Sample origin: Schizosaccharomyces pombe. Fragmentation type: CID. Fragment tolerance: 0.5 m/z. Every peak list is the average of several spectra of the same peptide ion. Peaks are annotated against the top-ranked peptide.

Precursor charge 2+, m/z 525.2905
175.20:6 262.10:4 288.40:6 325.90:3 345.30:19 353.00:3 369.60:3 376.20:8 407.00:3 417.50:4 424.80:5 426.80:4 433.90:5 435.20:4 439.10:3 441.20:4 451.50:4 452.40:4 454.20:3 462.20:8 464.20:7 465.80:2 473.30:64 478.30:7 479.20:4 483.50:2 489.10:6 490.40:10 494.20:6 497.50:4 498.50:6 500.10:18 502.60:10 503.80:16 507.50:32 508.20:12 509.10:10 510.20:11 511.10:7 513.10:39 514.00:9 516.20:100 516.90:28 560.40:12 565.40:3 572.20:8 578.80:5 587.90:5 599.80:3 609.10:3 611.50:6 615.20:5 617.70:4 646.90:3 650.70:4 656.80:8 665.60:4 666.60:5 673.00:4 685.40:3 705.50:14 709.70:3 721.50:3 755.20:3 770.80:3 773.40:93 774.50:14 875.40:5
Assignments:
mz,ion
516.20,parent-H2O^2
773.40,y7
473.30,y4
345.30,y3
774.50,y7 13C
705.50,b6
560.40,b5-NH3
572.20,y5
478.30,b4
288.40,y2
175.20,y1
875.40,b8
Rank 1: YLSNVQGLR (confidence 99%)
Elemental formula: C46H76N14O14 | Calculated monoisotopic mass: 1048.5665 Da | Protein match: Cell division control protein 14 (cdc14, P36589) | Residues: 215-223 | Species: Schizosaccharomyces pombe | Order taken from the database: Y1-L2, S3-N4